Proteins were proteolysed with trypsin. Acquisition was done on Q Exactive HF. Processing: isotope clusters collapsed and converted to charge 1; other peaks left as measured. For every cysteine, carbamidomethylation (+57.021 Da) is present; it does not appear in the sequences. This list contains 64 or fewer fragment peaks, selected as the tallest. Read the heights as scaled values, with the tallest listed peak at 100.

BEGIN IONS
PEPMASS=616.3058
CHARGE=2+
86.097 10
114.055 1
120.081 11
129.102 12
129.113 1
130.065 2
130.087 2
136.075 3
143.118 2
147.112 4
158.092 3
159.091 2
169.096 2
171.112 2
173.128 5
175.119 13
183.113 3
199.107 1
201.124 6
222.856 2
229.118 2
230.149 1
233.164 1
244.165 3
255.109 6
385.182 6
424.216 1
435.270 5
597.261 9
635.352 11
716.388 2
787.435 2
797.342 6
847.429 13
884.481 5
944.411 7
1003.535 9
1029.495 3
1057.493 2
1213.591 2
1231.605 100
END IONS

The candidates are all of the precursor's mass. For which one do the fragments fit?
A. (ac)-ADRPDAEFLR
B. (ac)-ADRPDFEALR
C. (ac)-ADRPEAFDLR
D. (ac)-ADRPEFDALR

Best fit: A

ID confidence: very high
Fragment ions:
mz,ion
175.119,y(1)
435.270,y(3)
635.352,y(5)
847.429,y(7)
424.216,y(7)++
1003.535,y(8)
114.055,b(1)
385.182,b(3)
597.261,b(5)
797.342,b(7)
944.411,b(8)
1057.493,b(9)
158.092,y(1)-NH3
1029.495,a(9)
1231.605,precursor
86.097,immonium L/I
120.081,immonium F
129.113,immonium R